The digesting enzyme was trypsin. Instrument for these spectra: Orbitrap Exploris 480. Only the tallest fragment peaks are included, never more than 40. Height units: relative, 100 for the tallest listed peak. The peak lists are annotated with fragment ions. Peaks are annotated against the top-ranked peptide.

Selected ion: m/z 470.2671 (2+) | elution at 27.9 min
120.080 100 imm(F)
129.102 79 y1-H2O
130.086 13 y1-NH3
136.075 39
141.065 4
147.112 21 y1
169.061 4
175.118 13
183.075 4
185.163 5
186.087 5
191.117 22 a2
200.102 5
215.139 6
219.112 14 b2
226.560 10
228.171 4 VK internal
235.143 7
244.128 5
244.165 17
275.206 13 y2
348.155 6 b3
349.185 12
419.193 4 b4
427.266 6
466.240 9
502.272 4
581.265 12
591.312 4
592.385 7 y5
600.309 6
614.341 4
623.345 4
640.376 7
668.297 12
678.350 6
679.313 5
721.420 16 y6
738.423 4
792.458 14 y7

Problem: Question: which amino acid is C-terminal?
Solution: Lysine (K).

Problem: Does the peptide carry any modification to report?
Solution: No modifications to list.

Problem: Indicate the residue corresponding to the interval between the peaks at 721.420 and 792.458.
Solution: A gap of 71.038 fits alanine (A), residue mass 71.037.

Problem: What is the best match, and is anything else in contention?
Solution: FAEAFVKK (99%)
Probably mixed in: KGQIVNVSDGYAR (3+), giving 175.118 y1 | 427.266 b4 | 466.240 y4 | 581.265 y5 | 640.376 b6 | 668.297 y6